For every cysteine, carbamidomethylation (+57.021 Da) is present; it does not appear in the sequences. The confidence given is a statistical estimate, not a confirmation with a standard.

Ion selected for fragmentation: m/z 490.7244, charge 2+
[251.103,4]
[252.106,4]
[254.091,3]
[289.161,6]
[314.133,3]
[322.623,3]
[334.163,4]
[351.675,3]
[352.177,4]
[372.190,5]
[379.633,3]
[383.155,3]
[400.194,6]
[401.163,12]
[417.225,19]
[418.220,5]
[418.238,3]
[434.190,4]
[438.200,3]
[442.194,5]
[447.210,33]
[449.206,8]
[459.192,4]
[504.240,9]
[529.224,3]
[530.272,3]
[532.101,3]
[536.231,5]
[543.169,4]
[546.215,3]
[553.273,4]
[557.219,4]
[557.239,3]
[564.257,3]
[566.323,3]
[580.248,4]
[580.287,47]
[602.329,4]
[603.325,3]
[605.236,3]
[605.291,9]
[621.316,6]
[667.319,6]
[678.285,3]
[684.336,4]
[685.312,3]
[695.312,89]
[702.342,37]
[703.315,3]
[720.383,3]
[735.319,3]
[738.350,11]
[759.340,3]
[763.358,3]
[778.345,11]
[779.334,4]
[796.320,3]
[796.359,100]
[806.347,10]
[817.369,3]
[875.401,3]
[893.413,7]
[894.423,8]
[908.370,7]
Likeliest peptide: SPTDYQGGR - 0.99
PTMs: none | Theoretical neutral mass: 979.4359 Da | Intensity explained: 61% | Measured neutral mass: 979.434 Da
Assigned peaks: 289.161 y3+, 314.133 int PTD, 383.155 b4-H2O+, 400.194 y4-NH3+, 401.163 b4+, 417.225 y4+, 438.200 y8-H2O++, 447.210 y8++, 546.215 b5-H2O+, 580.287 y5+, 678.285 y6-NH3+, 695.312 y6+, 778.345 y7-H2O+, 779.334 y7-NH3+, 796.359 y7+, 806.347 b8+, 875.401 y8-H2O+, 893.413 y8+

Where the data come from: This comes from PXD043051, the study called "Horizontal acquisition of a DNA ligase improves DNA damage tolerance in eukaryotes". Taxonomy: Adineta vaga. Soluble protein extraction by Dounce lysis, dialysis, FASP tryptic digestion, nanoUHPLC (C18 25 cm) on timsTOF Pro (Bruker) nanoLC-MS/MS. Sample conditions: material: whole animal soluble protein extract. Proteins were proteolysed with trypsin. Run on timsTOF Pro.